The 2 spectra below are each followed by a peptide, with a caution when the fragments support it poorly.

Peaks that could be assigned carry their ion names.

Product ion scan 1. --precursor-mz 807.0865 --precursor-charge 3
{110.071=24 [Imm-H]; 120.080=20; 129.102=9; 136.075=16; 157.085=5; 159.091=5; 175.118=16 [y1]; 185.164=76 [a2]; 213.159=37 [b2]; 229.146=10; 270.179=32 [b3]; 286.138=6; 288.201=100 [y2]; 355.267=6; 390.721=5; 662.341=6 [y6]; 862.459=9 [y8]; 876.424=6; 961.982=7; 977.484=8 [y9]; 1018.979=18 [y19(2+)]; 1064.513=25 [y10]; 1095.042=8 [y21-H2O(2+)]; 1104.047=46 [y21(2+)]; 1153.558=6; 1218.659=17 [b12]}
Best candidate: IVGIDAVVLSTQHSDSISTADLR + a sodium ion in place of a proton (+21.982 Da) (site open)
Conf.: 0.40
Alternative assignments: none

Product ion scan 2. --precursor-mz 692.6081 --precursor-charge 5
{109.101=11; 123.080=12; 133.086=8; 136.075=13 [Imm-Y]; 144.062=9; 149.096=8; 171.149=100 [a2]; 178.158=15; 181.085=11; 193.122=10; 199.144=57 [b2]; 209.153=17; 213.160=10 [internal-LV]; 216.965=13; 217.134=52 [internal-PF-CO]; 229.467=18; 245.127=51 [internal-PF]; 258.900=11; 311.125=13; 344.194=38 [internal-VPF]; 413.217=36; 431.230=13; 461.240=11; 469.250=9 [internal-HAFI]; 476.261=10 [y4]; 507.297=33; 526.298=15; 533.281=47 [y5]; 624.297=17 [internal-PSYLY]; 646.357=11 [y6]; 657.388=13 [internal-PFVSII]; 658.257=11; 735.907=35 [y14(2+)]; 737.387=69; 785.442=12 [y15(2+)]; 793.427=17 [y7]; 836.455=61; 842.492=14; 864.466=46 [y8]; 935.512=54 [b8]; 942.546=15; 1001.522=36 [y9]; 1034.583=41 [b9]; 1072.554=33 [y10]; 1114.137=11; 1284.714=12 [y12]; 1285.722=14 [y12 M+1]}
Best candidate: VVPSYLYLVVVPFVSIIVSVVLAHAFIGPFGR picked at isotope +1
Conf.: 0.90
Alternative assignments: none
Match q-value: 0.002 | Organism: Vibrio cholerae | Residues whose order the peaks leave open: P3-L8, V10-I17, S19-V20, V21-L22, P29-R32

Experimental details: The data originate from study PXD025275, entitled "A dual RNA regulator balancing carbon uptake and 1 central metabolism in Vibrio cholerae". organism=Vibrio cholerae O1 biovar El Tor str. N16961. Anti-FLAG co-immunoprecipitation from mid-log LB cultures; SP3 cleanup, reduction, alkylation, trypsin digestion; nanoLC on Acclaim PepMap C18 (50 cm) coupled to Q Exactive Plus; Proteome Discoverer SequestHT search. The sample: material: cell lysate immunoprecipitate; genotype: wild type with empty vector control; treatment: anti-FLAG pull-down; medium: LB; time: mid-log phase. The enzyme used for digestion was trypsin. How were the spectra acquired? On Q Exactive Plus, using HCD.